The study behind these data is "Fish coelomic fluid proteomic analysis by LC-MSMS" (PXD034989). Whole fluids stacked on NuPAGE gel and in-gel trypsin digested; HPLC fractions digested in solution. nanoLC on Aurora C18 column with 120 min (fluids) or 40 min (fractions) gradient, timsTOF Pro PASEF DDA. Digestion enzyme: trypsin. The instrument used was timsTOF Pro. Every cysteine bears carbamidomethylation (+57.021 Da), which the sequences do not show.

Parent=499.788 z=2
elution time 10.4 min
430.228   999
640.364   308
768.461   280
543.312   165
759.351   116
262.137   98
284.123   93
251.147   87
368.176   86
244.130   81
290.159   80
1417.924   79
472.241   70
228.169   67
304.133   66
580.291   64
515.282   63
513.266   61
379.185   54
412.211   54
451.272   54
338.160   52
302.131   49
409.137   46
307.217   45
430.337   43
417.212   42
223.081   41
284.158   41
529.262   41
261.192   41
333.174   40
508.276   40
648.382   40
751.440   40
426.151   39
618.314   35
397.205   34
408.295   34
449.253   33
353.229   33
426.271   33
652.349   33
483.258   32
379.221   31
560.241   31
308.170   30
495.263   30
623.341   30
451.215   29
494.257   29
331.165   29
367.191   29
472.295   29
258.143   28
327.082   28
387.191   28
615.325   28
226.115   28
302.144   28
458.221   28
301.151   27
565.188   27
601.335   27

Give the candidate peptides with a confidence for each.
1) MVKPLPADK, secure, 99%

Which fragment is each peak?
228.169: internal VK, 244.130: y2-H2O, 262.137: y2, 284.123: internal PAD, 333.174: y3, 397.205: internal LPAD, 412.211: y4-H2O, 430.228: y4, 494.257: internal PLPAD, 543.312: y5, 623.341: y6-NH3, 640.364: y6, 648.382: b6-H2O, 751.440: y7-NH3, 768.461: y7

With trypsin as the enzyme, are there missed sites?
None present.

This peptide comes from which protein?
Apolipoprotein M (GSONMT00009383001, A0A060XPI6, Oncorhynchus mykiss), residues 204 to 212 (other genes whose proteins hold it: 1).

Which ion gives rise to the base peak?
m/z 430.228 = y4; the last 4 residues (PADK), charge 1+.